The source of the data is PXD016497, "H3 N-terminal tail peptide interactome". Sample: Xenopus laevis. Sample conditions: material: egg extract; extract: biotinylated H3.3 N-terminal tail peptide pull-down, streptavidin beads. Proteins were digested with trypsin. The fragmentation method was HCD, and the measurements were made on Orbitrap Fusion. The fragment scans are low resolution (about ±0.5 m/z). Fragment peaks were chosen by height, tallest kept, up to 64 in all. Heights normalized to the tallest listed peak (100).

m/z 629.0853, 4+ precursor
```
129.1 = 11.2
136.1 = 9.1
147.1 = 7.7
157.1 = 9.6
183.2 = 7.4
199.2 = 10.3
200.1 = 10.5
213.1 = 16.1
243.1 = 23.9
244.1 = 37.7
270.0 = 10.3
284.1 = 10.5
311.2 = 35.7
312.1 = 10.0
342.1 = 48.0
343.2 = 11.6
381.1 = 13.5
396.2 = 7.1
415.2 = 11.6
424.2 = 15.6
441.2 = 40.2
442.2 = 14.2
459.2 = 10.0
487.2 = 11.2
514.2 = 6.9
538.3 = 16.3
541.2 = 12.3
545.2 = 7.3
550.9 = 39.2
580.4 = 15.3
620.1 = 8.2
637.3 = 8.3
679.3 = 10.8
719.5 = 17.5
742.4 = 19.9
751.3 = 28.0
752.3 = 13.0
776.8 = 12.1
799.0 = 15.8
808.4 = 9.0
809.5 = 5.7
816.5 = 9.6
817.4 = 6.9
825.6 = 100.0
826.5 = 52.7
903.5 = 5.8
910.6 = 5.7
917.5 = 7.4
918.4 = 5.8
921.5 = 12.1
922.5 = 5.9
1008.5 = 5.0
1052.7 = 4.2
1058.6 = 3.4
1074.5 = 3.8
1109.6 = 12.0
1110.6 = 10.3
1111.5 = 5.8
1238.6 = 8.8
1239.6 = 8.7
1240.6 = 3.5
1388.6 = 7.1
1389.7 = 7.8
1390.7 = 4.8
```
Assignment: NQVVPVNIPDAQEGMLEVAKHPK, 0.99
Theoretical neutral mass: 2512.3108 Da | Share of listed intensity explained: 61% | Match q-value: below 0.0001 | Precursor neutral mass: 2512.312 Da | Order taken from the database: N1-Q2, A11-Q12, A19-K20
Fragment ions: y1-H2O 129.1, y1 147.1, b2 243.1, y2 244.1, b3 342.1, y3 381.1, b4-NH3 424.2, b4 441.2, b4+i 442.2, b5 538.3, y15^3 550.9, y5 580.4, y11^2 620.1, b6 637.3, y6 679.3, y13^2 719.5, b7 751.3, b7+i 752.3, y14^2 776.8, y7 808.4, y7+i 809.5, y15-H2O^2 816.5, y15^2 825.6, y8-H2O 903.5, y8 921.5, y8+i 922.5, y9 1052.7, y10 1109.6, y10+i 1110.6, y11 1238.6, y11+i 1239.6